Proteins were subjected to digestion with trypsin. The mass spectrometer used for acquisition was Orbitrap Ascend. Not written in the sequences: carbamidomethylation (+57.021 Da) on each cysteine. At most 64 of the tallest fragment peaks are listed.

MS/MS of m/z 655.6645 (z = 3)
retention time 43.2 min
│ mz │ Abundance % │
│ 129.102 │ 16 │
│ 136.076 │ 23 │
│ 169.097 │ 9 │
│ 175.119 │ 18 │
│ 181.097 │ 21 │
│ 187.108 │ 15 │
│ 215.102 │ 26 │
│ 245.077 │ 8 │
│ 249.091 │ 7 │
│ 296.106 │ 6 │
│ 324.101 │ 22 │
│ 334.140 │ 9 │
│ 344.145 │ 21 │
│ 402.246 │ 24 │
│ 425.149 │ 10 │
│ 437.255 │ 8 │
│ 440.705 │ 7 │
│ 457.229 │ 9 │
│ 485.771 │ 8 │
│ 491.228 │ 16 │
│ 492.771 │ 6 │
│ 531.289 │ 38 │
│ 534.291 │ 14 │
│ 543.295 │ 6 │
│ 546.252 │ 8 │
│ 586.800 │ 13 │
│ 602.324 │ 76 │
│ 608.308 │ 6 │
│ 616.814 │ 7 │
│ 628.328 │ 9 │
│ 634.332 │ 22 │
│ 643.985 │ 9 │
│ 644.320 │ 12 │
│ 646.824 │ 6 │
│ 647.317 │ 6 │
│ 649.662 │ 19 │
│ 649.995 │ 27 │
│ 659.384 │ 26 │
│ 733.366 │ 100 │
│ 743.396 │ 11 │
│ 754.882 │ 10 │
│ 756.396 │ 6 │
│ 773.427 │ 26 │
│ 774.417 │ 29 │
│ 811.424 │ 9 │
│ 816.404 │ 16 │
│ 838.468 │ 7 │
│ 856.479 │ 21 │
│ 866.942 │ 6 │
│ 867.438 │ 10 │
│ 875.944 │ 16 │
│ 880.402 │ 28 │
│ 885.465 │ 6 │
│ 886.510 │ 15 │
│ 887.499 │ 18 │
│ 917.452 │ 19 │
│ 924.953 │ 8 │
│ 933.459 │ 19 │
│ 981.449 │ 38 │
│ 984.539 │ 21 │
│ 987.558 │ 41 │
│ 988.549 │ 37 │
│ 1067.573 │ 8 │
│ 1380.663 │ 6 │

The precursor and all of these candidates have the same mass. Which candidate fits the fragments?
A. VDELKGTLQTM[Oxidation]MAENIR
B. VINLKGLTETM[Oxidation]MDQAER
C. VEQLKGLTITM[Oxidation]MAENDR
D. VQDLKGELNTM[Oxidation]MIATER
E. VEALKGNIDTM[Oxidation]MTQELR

Option: A; peptide: VDELKGTLQTM[Oxidation]MAENIR.

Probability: 99%
What each peak is:
y(1) 175.119
a(2) 187.108
b(2) 215.102
internal-DE 245.077
internal-TM[Oxidation] 249.091
b(3) 344.145
y(3) 402.246
y(7)++ 440.705
b(4) 457.229
y(8)++ 491.228
b(9)++ 492.771
y(4) 531.289
b(10)-H2O++ 534.291
b(10)++ 543.295
y(9)-H2O++ 546.252
y(5) 602.324
b(11)++ 616.814
prec-CH4SO+++ 634.332
prec-H2O+++ 649.662
prec-NH3+++ 649.995
y(6) 733.366
b(7) 743.396
y(13)++ 754.882
y(14)++ 811.424
y(7)-CH4SO 816.404
b(8)-H2O 838.468
b(8) 856.479
y(15)-H2O++ 866.942
y(15)-NH3++ 867.438
y(15)++ 875.944
y(7) 880.402
y(8)-CH4SO 917.452
y(16)-NH3++ 924.953
y(16)++ 933.459
y(8) 981.449
b(9) 984.539
b(10)-H2O 1067.573
y(12) 1380.663